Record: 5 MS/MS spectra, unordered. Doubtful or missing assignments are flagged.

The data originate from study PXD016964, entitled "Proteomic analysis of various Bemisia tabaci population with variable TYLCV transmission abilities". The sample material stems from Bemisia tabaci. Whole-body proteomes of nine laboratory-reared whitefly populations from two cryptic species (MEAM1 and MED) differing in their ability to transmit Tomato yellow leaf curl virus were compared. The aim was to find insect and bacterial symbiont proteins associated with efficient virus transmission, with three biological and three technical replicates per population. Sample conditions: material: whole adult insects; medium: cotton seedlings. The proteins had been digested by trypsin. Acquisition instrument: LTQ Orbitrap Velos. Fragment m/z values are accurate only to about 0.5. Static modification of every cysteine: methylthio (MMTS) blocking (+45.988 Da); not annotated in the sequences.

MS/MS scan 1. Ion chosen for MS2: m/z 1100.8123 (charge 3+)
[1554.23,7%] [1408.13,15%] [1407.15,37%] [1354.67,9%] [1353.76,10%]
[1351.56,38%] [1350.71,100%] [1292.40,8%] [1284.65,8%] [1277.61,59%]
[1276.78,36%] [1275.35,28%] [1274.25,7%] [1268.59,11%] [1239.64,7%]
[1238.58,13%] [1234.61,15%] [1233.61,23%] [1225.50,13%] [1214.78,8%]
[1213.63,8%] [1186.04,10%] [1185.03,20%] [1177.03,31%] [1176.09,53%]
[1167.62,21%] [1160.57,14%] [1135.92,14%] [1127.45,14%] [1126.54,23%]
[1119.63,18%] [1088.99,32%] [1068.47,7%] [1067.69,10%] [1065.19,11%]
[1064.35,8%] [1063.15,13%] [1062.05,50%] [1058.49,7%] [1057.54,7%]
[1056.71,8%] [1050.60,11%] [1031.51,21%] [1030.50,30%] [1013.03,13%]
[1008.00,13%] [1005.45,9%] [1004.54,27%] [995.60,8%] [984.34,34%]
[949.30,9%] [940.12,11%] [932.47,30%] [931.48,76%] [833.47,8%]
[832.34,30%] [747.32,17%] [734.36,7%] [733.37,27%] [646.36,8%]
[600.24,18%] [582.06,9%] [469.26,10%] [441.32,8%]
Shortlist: {"ECAHLFSDIDDEGACFTDAHVVVSAIATDR picked at isotope +1": "very high"}
Elemental formula: C138H211N37O49S4
Intensity explained: 64%
Matched peaks:
[1554.23,7%](b29-H2O 2+) [1408.13,15%](unassigned) [1407.15,37%](y26 2+) [1354.67,9%](y13 M+1) [1353.76,10%](y13)
[1351.56,38%](unassigned) [1350.71,100%](y25 2+) [1292.40,8%](b11) [1284.65,8%](unassigned) [1277.61,59%](unassigned)
[1276.78,36%](y24 2+) [1275.35,28%](unassigned) [1274.25,7%](b11-H2O) [1268.59,11%](unassigned) [1239.64,7%](y12 M+1)
[1238.58,13%](y12) [1234.61,15%](unassigned) [1233.61,23%](y23 2+) [1225.50,13%](unassigned) [1214.78,8%](unassigned)
[1213.63,8%](unassigned) [1186.04,10%](unassigned) [1185.03,20%](b21 2+) [1177.03,31%](unassigned) [1176.09,53%](y22 2+)
[1167.62,21%](y11) [1160.57,14%](unassigned) [1135.92,14%](unassigned) [1127.45,14%](unassigned) [1126.54,23%](b20-H2O 2+)
[1119.63,18%](y21 2+) [1088.99,32%](unassigned) [1068.47,7%](unassigned) [1067.69,10%](unassigned) [1065.19,11%](unassigned)
[1064.35,8%](unassigned) [1063.15,13%](unassigned) [1062.05,50%](y20 2+) [1058.49,7%](unassigned) [1057.54,7%](unassigned)
[1056.71,8%](unassigned) [1050.60,11%](unassigned) [1031.51,21%](unassigned) [1030.50,30%](y10) [1013.03,13%](unassigned)
[1008.00,13%](y28 3+) [1005.45,9%](unassigned) [1004.54,27%](y19 2+) [995.60,8%](y19-H2O 2+) [984.34,34%](y27 3+)
[949.30,9%](b8) [940.12,11%](y18 2+) [932.47,30%](y9 M+1) [931.48,76%](y9) [833.47,8%](y8 M+1)
[832.34,30%](y8) [747.32,17%](b6) [734.36,7%](y7 M+1) [733.37,27%](y7) [646.36,8%](y6)
[600.24,18%](b5) [582.06,9%](b5-H2O) [469.26,10%](unassigned) [441.32,8%](unassigned)

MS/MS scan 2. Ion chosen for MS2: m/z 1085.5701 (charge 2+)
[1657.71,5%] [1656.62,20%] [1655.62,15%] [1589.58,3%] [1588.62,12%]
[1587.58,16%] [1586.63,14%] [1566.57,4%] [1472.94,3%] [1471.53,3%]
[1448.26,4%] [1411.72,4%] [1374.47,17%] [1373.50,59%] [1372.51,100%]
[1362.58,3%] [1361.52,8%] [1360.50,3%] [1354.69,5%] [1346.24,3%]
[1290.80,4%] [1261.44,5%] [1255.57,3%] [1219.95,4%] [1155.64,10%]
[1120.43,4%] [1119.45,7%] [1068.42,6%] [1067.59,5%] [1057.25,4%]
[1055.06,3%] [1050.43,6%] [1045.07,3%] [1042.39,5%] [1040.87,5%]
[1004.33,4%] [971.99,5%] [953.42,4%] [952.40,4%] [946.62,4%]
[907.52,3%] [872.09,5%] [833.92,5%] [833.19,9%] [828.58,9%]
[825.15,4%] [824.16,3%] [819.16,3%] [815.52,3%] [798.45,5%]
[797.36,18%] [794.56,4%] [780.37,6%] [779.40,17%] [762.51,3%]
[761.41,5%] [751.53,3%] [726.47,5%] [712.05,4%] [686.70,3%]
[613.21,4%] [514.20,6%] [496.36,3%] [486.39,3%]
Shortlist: {"LIEASPSVPGVDSSALEADLAK picked at isotope +1": "high"}
Elemental formula: C94H157N23O35
Intensity explained: 51%
Matched peaks:
[1657.71,5%](unassigned) [1656.62,20%](unassigned) [1655.62,15%](y17) [1589.58,3%](unassigned) [1588.62,12%](unassigned)
[1587.58,16%](unassigned) [1586.63,14%](unassigned) [1566.57,4%](unassigned) [1472.94,3%](unassigned) [1471.53,3%](unassigned)
[1448.26,4%](unassigned) [1411.72,4%](unassigned) [1374.47,17%](unassigned) [1373.50,59%](y14 M+1) [1372.51,100%](y14)
[1362.58,3%](unassigned) [1361.52,8%](unassigned) [1360.50,3%](unassigned) [1354.69,5%](unassigned) [1346.24,3%](unassigned)
[1290.80,4%](unassigned) [1261.44,5%](unassigned) [1255.57,3%](unassigned) [1219.95,4%](unassigned) [1155.64,10%](unassigned)
[1120.43,4%](y11 M+1) [1119.45,7%](y11) [1068.42,6%](unassigned) [1067.59,5%](unassigned) [1057.25,4%](unassigned)
[1055.06,3%](unassigned) [1050.43,6%](b11) [1045.07,3%](unassigned) [1042.39,5%](unassigned) [1040.87,5%](unassigned)
[1004.33,4%](y10) [971.99,5%](y20 2+) [953.42,4%](unassigned) [952.40,4%](unassigned) [946.62,4%](unassigned)
[907.52,3%](y19 2+) [872.09,5%](unassigned) [833.92,5%](unassigned) [833.19,9%](unassigned) [828.58,9%](y17 2+)
[825.15,4%](unassigned) [824.16,3%](unassigned) [819.16,3%](unassigned) [815.52,3%](unassigned) [798.45,5%](b8 M+1)
[797.36,18%](b8) [794.56,4%](unassigned) [780.37,6%](b8-H2O M+1) [779.40,17%](b8-H2O) [762.51,3%](unassigned)
[761.41,5%](unassigned) [751.53,3%](unassigned) [726.47,5%](unassigned) [712.05,4%](unassigned) [686.70,3%](y14 2+)
[613.21,4%](unassigned) [514.20,6%](b5) [496.36,3%](unassigned) [486.39,3%](unassigned)

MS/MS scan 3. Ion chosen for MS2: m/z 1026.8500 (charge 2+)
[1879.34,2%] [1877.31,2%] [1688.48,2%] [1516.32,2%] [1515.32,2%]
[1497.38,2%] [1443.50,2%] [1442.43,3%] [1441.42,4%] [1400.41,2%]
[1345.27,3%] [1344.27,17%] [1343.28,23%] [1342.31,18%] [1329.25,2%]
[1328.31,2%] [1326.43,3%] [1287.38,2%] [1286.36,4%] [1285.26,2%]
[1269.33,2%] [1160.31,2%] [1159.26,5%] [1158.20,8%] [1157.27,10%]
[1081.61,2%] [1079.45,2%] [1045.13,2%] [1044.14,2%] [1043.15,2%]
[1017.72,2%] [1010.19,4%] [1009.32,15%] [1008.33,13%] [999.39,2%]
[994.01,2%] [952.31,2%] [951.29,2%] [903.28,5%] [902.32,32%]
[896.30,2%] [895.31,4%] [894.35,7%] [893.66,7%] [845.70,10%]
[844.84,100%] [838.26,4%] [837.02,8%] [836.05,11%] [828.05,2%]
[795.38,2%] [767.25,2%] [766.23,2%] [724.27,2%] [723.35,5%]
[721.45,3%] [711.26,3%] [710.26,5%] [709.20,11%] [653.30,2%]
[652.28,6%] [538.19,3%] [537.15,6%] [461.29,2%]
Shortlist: {"CVDPCVGQCGNN(+0.98)ADCNVR picked at isotope +1": "low", "CVDPCVGQCGN(+0.98)NADCNVR picked at isotope +1": "very low", "CVDPCVGQ(+0.98)CGNNADCNVR picked at isotope +1": "very low"}
Matched peaks for the first candidate:
[1879.34,2%](unassigned) [1877.31,2%](b17) [1688.48,2%](unassigned) [1516.32,2%](b14 M+1) [1515.32,2%](b14)
[1497.38,2%](b14-H2O) [1443.50,2%](unassigned) [1442.43,3%](unassigned) [1441.42,4%](unassigned) [1400.41,2%](b13)
[1345.27,3%](unassigned) [1344.27,17%](y12 M+1) [1343.28,23%](y12) [1342.31,18%](unassigned) [1329.25,2%](unassigned)
[1328.31,2%](unassigned) [1326.43,3%](y12-NH3) [1287.38,2%](y11 M+1) [1286.36,4%](y11) [1285.26,2%](unassigned)
[1269.33,2%](unassigned) [1160.31,2%](unassigned) [1159.26,5%](unassigned) [1158.20,8%](unassigned) [1157.27,10%](unassigned)
[1081.61,2%](unassigned) [1079.45,2%](unassigned) [1045.13,2%](unassigned) [1044.14,2%](unassigned) [1043.15,2%](b9)
[1017.72,2%](unassigned) [1010.19,4%](y9 M+1) [1009.32,15%](y9) [1008.33,13%](unassigned) [999.39,2%](unassigned)
[994.01,2%](unassigned) [952.31,2%](unassigned) [951.29,2%](unassigned) [903.28,5%](unassigned) [902.32,32%](y16 2+)
[896.30,2%](unassigned) [895.31,4%](b8 M+1) [894.35,7%](b8) [893.66,7%](unassigned) [845.70,10%](unassigned)
[844.84,100%](y15 2+) [838.26,4%](unassigned) [837.02,8%](unassigned) [836.05,11%](y15-H2O 2+) [828.05,2%](unassigned)
[795.38,2%](unassigned) [767.25,2%](unassigned) [766.23,2%](b7) [724.27,2%](y6 M+1) [723.35,5%](y6)
[721.45,3%](unassigned) [711.26,3%](unassigned) [710.26,5%](b6 M+1) [709.20,11%](b6) [653.30,2%](y5 M+1)
[652.28,6%](y5) [538.19,3%](unassigned) [537.15,6%](y4) [461.29,2%](unassigned)

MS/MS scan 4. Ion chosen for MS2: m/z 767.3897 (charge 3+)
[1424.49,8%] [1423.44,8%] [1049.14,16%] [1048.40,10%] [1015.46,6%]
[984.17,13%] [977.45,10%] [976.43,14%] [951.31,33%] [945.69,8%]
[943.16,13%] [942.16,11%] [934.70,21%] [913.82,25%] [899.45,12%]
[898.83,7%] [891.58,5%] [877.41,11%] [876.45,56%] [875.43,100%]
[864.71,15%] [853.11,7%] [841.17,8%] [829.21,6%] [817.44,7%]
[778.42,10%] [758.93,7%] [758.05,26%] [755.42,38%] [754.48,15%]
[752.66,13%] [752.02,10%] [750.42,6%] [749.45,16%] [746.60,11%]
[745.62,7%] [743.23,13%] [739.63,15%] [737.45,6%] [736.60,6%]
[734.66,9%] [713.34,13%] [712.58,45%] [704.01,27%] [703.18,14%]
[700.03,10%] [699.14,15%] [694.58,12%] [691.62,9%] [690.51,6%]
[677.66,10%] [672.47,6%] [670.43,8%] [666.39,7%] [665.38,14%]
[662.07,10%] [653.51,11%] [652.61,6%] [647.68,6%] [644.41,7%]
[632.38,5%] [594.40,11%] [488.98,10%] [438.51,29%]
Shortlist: {"SYM(+15.99)LNEKPETLTPLANAYAR picked at isotope +2": "high"}
Elemental formula: C101H160N26O33S
Intensity explained: 44%
Matched peaks:
[1424.49,8%](unassigned) [1423.44,8%](unassigned) [1049.14,16%](unassigned) [1048.40,10%](unassigned) [1015.46,6%](y18-H2O 2+)
[984.17,13%](unassigned) [977.45,10%](y9 M+1) [976.43,14%](y9) [951.31,33%](y17 2+) [945.69,8%](b17 2+)
[943.16,13%](unassigned) [942.16,11%](y17-H2O 2+) [934.70,21%](unassigned) [913.82,25%](unassigned) [899.45,12%](unassigned)
[898.83,7%](unassigned) [891.58,5%](unassigned) [877.41,11%](unassigned) [876.45,56%](y8 M+1) [875.43,100%](y8)
[864.71,15%](unassigned) [853.11,7%](b15 2+) [841.17,8%](unassigned) [829.21,6%](unassigned) [817.44,7%](b14 2+)
[778.42,10%](y7) [758.93,7%](unassigned) [758.05,26%](unassigned) [755.42,38%](unassigned) [754.48,15%](b6)
[752.66,13%](unassigned) [752.02,10%](b13-H2O 2+) [750.42,6%](unassigned) [749.45,16%](unassigned) [746.60,11%](unassigned)
[745.62,7%](unassigned) [743.23,13%](unassigned) [739.63,15%](unassigned) [737.45,6%](unassigned) [736.60,6%](unassigned)
[734.66,9%](unassigned) [713.34,13%](unassigned) [712.58,45%](b12 2+) [704.01,27%](unassigned) [703.18,14%](unassigned)
[700.03,10%](unassigned) [699.14,15%](unassigned) [694.58,12%](unassigned) [691.62,9%](unassigned) [690.51,6%](unassigned)
[677.66,10%](unassigned) [672.47,6%](unassigned) [670.43,8%](unassigned) [666.39,7%](y6 M+1) [665.38,14%](y6)
[662.07,10%](b11 2+) [653.51,11%](unassigned) [652.61,6%](unassigned) [647.68,6%](unassigned) [644.41,7%](unassigned)
[632.38,5%](unassigned) [594.40,11%](y5) [488.98,10%](y9 2+) [438.51,29%](y8 2+)

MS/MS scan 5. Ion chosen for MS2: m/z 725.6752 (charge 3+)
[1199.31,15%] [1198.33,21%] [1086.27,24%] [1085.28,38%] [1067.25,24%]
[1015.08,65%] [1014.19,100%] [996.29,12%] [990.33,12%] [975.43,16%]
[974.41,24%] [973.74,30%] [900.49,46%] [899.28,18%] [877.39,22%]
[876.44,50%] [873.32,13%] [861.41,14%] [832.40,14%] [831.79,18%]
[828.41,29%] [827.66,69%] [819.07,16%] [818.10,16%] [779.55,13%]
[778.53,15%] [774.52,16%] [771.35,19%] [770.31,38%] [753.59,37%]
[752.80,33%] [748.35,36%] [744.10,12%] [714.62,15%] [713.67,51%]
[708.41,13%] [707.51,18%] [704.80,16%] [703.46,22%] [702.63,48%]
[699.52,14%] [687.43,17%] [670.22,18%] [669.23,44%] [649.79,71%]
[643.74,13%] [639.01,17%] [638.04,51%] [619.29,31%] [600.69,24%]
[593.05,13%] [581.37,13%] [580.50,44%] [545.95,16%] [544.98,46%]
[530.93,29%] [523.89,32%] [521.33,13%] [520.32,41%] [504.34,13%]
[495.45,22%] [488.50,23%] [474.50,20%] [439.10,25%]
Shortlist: {"RKETVCIVLADETCPFEK picked at isotope +2": "high"}
Elemental formula: C92H153N23O29S4
Intensity explained: 46%
Matched peaks:
[1199.31,15%](unassigned) [1198.33,21%](unassigned) [1086.27,24%](y9 M+1) [1085.28,38%](y9) [1067.25,24%](unassigned)
[1015.08,65%](unassigned) [1014.19,100%](b17 2+ or y8) [996.29,12%](unassigned) [990.33,12%](unassigned) [975.43,16%](unassigned)
[974.41,24%](unassigned) [973.74,30%](unassigned) [900.49,46%](unassigned) [899.28,18%](y7) [877.39,22%](b7 M+1)
[876.44,50%](b7) [873.32,13%](unassigned) [861.41,14%](unassigned) [832.40,14%](unassigned) [831.79,18%](unassigned)
[828.41,29%](unassigned) [827.66,69%](b14 2+) [819.07,16%](unassigned) [818.10,16%](unassigned) [779.55,13%](unassigned)
[778.53,15%](unassigned) [774.52,16%](unassigned) [771.35,19%](y6 M+1) [770.31,38%](y6) [753.59,37%](unassigned)
[752.80,33%](b13 2+) [748.35,36%](unassigned) [744.10,12%](unassigned) [714.62,15%](unassigned) [713.67,51%](unassigned)
[708.41,13%](unassigned) [707.51,18%](unassigned) [704.80,16%](unassigned) [703.46,22%](unassigned) [702.63,48%](b12 2+)
[699.52,14%](unassigned) [687.43,17%](unassigned) [670.22,18%](y5 M+1) [669.23,44%](y5) [649.79,71%](y11 2+)
[643.74,13%](unassigned) [639.01,17%](unassigned) [638.04,51%](b11 2+) [619.29,31%](unassigned) [600.69,24%](unassigned)
[593.05,13%](unassigned) [581.37,13%](unassigned) [580.50,44%](b10 2+) [545.95,16%](unassigned) [544.98,46%](b9 2+)
[530.93,29%](unassigned) [523.89,32%](unassigned) [521.33,13%](y4 M+1) [520.32,41%](y4) [504.34,13%](unassigned)
[495.45,22%](unassigned) [488.50,23%](b8 2+) [474.50,20%](unassigned) [439.10,25%](unassigned)